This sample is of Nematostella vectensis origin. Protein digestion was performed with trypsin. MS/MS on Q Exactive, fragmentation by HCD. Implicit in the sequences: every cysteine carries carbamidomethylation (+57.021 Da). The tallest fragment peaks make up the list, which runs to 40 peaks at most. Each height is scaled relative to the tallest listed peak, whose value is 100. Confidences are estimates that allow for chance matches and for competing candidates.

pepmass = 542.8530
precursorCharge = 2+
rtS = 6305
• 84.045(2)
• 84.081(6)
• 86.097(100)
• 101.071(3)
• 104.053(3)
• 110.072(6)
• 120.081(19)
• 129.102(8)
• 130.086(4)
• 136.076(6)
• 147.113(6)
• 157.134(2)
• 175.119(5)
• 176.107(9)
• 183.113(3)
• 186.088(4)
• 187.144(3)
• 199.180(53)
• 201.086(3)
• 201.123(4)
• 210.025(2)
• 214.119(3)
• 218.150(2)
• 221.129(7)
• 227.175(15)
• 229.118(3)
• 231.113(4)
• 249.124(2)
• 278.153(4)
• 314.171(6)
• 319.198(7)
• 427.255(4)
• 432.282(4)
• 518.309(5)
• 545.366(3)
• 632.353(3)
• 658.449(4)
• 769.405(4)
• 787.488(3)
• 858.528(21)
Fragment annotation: 147.11 y1, 218.15 y2, 319.20 y3, 432.28 y4, 545.37 y5, 658.45 y6, 787.49 y7, 858.53 y8, 227.18 b2, 427.26 b4, 129.10 y1-H2O, 130.09 y1-NH3, 201.12 y2-NH3, 199.18 a2, 201.09 internal AE, 314.17 internal IAE, 84.05 E-H2O immonium, 84.08 K-NH3 immonium, 86.10 L/I immonium
Interpretation: LIAELLLTAK 99%
PTMs: none | Calculated monoisotopic mass: 1083.6903 Da | Precursor mass error: +1.0 ppm | Matched intensity: 72% | Protein match: Eukaryotic translation initiation factor 4 gamma 2 (NEMVEDRAFT_v1g130495, A7ST03) | Residues: 595-604 | Species: Nematostella vectensis | Order taken from the database: none